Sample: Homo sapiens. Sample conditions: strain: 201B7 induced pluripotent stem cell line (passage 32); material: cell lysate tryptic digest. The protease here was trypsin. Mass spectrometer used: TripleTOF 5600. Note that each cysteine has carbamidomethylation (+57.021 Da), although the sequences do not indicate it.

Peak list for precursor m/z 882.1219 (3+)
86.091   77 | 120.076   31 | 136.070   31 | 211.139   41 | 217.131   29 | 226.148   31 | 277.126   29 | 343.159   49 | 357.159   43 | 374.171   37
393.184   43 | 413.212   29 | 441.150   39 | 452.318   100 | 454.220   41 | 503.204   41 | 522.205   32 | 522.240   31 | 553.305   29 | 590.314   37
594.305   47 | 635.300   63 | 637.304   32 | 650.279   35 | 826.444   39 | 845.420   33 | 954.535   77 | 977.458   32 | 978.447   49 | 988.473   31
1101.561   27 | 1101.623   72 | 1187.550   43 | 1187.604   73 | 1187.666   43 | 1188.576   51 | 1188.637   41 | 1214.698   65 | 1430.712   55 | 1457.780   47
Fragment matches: y3 393.184, y5 635.300, y8 977.458, y10 1187.604, y10++ 594.305, y12 1430.712, b4 452.318, b8 954.535, b9 1101.623, b10 1214.698, b12 1457.780, y7-H2O 845.420, int. PFE 374.171, int. PLNEV 553.305
Suggested sequence: KPLIPFEEFINEPLNEVLEMDK
Estimated confidence: 90%
Chemical formula: C122H190N26O37S
Precursor mass error: -2.5 ppm
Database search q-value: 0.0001
Species: Homo sapiens
Order taken from the database: K1-I4, P5-E8, N11-E12, P13-L14, N15-V17, L18-E19, M20-K22